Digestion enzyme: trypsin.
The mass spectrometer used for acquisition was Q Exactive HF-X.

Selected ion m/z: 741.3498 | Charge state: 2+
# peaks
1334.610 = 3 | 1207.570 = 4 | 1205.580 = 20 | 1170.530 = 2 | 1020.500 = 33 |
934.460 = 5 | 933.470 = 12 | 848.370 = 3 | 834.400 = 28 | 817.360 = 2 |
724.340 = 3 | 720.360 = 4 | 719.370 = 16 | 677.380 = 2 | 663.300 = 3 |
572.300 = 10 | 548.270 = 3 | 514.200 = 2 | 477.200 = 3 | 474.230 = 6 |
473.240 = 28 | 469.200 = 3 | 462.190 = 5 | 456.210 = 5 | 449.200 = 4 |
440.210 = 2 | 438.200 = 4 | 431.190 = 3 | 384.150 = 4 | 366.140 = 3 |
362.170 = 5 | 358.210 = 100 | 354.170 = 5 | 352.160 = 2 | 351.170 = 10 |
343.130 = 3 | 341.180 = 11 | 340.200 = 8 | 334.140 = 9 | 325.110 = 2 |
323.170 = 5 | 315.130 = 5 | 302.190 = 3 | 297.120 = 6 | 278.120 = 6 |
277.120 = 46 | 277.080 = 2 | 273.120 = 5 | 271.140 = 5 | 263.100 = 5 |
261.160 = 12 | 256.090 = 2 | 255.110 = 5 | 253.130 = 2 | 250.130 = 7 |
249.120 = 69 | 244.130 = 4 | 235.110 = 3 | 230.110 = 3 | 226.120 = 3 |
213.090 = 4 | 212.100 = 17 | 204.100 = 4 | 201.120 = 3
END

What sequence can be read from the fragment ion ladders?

Precursor m/z 741.3498 at 2+ works out to 1480.685 Da neutral mass.

From a start of water plus a proton (19.018), the y ions read from the C-terminal end:
y2 261.160: +242.142 = possibly E + L/I, or K + N (order not shown)
y3 358.210: +97.050 = P
y4 473.240: +115.030 = D
y5 572.300: +99.060 = V
y6 719.370: +147.070 = F
y7 834.400: +115.030 = D
y8 933.470: +99.070 = V
y9 1020.500: +87.030 = S
y11 1205.580: +185.080 = possibly A + N, or G + Q (order not shown)
y12 1334.610: +129.030 = E
MH+ exceeds the last y ion by 147.08, corresponding to F

With a proton (1.007) as the starting point, the b ladder from the N-terminus reads:
b2 277.120: +276.113 = possibly E + F (order not shown)
b3 334.140: +57.020 = G
b4 462.190: +128.050 = Q

What the steps support is FEGQSVDFVDP<242.142>; they leave the rest open.

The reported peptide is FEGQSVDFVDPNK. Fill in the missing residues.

NK accounts for the 242.142 gap (calc. 242.138).
Peptide mass: 1480.683 Da (calculated).

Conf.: near certain
What each peak is: {"358.210": "y3", "249.120": "a2", "277.120": "b2", "1020.500": "y9", "834.400": "y7", "473.240": "y4", "1205.580": "y11", "719.370": "y6", "261.160": "y2", "933.470": "y8", "341.180": "y3-NH3", "572.300": "y5", "334.140": "b3", "340.200": "y3-H2O", "297.120": "EGQ-H2O internal", "362.170": "VDF internal", "273.120": "GQS internal", "315.130": "EGQ internal", "456.210": "y4-NH3", "462.190": "b4", "255.110": "GQS-H2O internal", "244.130": "y2-NH3", "449.200": "SVDF internal", "477.200": "DFVD internal", "1334.610": "y12", "817.360": "y7-NH3"}